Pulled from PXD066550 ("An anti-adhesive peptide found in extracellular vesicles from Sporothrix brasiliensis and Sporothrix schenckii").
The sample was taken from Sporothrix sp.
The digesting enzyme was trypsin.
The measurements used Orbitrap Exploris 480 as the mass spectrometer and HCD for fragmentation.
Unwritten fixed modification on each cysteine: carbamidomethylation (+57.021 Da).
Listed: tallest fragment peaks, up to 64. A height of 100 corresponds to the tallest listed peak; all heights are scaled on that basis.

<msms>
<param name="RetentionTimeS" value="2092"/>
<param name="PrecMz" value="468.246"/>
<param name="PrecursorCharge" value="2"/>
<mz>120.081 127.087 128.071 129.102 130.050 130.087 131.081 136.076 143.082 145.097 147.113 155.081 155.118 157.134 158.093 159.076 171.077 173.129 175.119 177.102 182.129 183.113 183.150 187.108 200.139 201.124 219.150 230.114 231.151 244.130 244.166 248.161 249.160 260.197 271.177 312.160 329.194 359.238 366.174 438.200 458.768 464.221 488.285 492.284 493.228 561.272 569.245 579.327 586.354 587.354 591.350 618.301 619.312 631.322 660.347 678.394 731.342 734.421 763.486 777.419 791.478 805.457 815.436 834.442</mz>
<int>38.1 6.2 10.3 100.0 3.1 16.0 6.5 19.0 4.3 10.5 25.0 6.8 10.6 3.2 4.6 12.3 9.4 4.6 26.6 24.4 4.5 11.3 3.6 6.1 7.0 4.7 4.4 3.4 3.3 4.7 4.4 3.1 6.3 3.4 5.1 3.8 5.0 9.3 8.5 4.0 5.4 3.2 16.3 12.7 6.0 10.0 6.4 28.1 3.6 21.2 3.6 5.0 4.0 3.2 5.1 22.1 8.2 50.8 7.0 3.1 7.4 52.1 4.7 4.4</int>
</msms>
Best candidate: TGADVPFTK
Reliability: high, 99%
Mods: none
Chemical formula: C42H66N10O14
Intensity explained: 31%
Bond coverage: 7 of 8
Protein: Acetyl-coenzyme A synthetase (ACS2, A0ABP0DS54)
Location: 238-246
Precursor neutral mass: 934.477 Da
Ions assigned: 120.081 imm. F | 129.102 y1-H2O | 130.087 y1-NH3 | 131.081 a2 | 147.113 y1 | 159.076 b2 | 230.114 b3 | 248.161 y2 | 492.284 y4 | 591.350 y5 | 777.419 y7 | 834.442 y8